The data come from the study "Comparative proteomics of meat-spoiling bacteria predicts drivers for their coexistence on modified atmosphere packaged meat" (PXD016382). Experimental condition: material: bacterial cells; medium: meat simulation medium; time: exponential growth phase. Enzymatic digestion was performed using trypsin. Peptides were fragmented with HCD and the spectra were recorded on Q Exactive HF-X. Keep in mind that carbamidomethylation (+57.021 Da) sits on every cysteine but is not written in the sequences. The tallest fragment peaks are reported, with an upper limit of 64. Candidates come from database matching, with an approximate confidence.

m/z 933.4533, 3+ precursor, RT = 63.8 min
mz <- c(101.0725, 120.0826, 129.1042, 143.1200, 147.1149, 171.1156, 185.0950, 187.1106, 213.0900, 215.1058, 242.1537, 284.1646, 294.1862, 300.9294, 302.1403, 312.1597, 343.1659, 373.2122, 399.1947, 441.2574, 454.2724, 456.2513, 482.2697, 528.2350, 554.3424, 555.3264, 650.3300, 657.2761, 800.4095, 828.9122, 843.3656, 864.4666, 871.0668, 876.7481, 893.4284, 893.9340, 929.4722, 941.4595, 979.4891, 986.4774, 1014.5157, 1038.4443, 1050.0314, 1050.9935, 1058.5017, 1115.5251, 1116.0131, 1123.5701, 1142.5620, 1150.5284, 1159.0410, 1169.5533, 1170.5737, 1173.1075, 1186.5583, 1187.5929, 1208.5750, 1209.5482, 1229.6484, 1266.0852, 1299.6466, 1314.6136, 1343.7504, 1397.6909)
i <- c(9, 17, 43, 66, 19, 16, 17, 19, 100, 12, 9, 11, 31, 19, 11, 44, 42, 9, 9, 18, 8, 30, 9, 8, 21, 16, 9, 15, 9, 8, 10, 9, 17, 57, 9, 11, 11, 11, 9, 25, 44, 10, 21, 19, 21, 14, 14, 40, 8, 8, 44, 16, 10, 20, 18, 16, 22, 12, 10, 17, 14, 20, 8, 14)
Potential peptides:
1. GLPDVSEEWENDKIQEEMDLFFK	90%
Mods: none
Precursor error: +21.0 ppm
Intensity explained: 52%
Backbone bonds with an ion: 17 of 22
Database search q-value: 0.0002
From protein: Segregation and condensation protein B (scpB, A0A1D2KAI4)
Order not shown by the fragments: G1-L2, N11-K13, M18-D19
Fragment assignments:
a2+ 143.1200
y21+++ 876.7481
y18++ 1159.0410
PDV internal 312.1597
y1-H2O+ 129.1042
y2+ 294.1862
y15++ 986.4774
y19++ 1208.5750
y4+ 554.3424
y8+ 1058.5017
y21++ 1314.6136
y1+ 147.1149
y16++ 1050.9935
y9+ 1186.5583
y3+ 441.2574
imm(F) 120.0826
y20++ 1266.0852
b2+ 171.1156
y17++ 1115.5251
y10+ 1299.6466
DVS internal 302.1403
y14++ isotope 893.9340
imm(Q) 101.0725
b5+ 482.2697
y6+ 800.4095
PDVS internal 399.1947
y10++ 650.3300
y14++ 893.4284
a5+ 454.2724
PDVSE internal 528.2350
y13++ 828.9122
y18-NH3++ 1150.5284